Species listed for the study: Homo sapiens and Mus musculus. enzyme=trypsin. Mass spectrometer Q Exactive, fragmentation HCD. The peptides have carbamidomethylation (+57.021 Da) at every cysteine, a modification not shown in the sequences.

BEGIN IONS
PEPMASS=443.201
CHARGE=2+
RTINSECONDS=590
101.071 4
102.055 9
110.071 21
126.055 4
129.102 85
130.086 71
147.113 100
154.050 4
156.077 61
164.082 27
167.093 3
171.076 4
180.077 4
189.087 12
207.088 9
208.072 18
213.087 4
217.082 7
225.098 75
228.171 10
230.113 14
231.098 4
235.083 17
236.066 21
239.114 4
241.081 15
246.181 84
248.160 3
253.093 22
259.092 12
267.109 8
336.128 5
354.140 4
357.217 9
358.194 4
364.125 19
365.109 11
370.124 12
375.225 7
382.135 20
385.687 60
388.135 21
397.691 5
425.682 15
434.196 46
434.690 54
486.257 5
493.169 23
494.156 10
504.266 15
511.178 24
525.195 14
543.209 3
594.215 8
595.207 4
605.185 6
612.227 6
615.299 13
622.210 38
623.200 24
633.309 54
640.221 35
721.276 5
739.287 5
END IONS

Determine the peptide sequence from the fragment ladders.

Precursor neutral mass is 884.387 Da (m/z 443.201, charge state 2+).

y series (read from the C-terminus; start 19.018, water plus a proton):
y1 147.113: +128.095 = K
y2 246.181: +99.068 = V
y3 375.225: +129.044 = E
y4 504.266: +129.041 = E
y5 633.309: +129.043 = E
How far from the last y ion to MH+? 252.09 = possibly D + H

Series: b; read from: N-terminus; start: a proton (1.007):
b2 253.093: +252.086 = possibly D + H
b3 382.135: +129.042 = E
b4 511.178: +129.043 = E
b5 640.221: +129.043 = E
b6 739.287: +99.066 = V
What is left from the last b ion to MH+ less water: 128.10 = K

Reading, N- to C-terminus: {252.086}EEEVK (unresolved stretches are given as masses).

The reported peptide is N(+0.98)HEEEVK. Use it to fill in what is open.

Gap 252.086 -> N(+0.98)H (252.086)
The peptide's calculated mass is 884.388 Da.

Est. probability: 99%
Annotation: {"y1": 147.113, "y2": 246.181, "y3": 375.225, "y4": 504.266, "y5": 633.309, "y6^2+": 385.687, "b2": 253.093, "b3": 382.135, "b4": 511.178, "b5": 640.221, "b6": 739.287, "y1-18": 129.102, "y1-17": 130.086, "y2-18": 228.171, "y3-18": 357.217, "y3-17": 358.194, "y4-18": 486.257, "y5-18": 615.299, "b2-18": 235.083, "b2-17": 236.066, "b3-18": 364.125, "b3-17": 365.109, "b4-18": 493.169, "b4-17": 494.156, "b5-18": 622.210, "b5-17": 623.200, "b6-18": 721.276, "a2": 225.098, "a3": 354.140, "a5": 612.227, "precursor-18^2+": 434.196, "precursor-17^2+": 434.690, "int(EE-28)": 231.098, "int(HE-28)": 239.114, "int(EE-18)": 241.081, "int(EE)": 259.092, "int(HE)": 267.109, "int(EEE-18)": 370.124, "int(EEE)": 388.135, "int(HEEE)": 525.195, "immonium E": 102.055, "immonium H": 110.071}